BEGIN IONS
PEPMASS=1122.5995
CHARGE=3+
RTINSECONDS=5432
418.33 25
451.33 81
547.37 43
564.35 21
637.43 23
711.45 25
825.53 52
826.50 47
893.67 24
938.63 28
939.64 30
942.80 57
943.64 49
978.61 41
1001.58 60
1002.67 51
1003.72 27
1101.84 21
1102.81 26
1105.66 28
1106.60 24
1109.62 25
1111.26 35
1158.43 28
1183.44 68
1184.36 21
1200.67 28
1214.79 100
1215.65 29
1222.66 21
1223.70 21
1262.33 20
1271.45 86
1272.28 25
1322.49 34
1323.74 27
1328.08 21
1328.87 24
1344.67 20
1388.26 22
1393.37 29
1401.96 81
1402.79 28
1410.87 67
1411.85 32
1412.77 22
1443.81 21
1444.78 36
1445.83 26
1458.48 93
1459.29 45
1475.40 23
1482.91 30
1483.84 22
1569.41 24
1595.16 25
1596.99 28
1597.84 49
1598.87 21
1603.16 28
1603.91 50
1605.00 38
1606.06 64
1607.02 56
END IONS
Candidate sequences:
1) [TMTpro]-IEPELDGSAQVTSHDASTN[Deamidated]GLINFIK[TMTpro], probability 0.50
2) [TMTpro]-IEPELDGSAQ[Deamidated]VTSHDASTNGLINFIK[TMTpro], probability 0.15
Matched peaks for the leading candidate: 418.33 -> b1, 451.33 -> y1, 547.37 -> b2, 564.35 -> y2, 711.45 -> y3, 825.53 -> y4, 938.63 -> y5, 942.80 -> b15(2+), 1001.58 -> b6, 1111.26 -> y18(2+), 1158.43 -> b20(2+), 1183.44 -> y20(2+), 1214.79 -> b21(2+), 1223.70 -> y8, 1262.33 -> b22-H2O(2+), 1271.45 -> b22(2+), 1328.08 -> b23(2+), 1344.67 -> b10, 1401.96 -> b24(2+), 1411.85 -> y10, 1412.77 -> y10 isotope, 1443.81 -> b11, 1458.48 -> b25(2+), 1482.91 -> y11, 1483.84 -> y11 isotope, 1597.84 -> y12, 1598.87 -> y12 isotope

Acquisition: Organism(s): Homo sapiens. HEK293T cells were subjected to Torin1 treatment or withdrawal of single amino acids, and newly synthesized proteins were labelled with azidohomoalanine, enriched on streptavidin and quantified by TMTpro 16plex. The sample: strain: HEK293T; material: cultured cells; extract: AHA-labelled newly synthesized proteins, streptavidin enrichment. Proteolysis: trypsin. Mass spectrometer: Orbitrap Fusion Lumos. Fragmentation method: CID. Fragment m/z values are accurate only to about 0.5.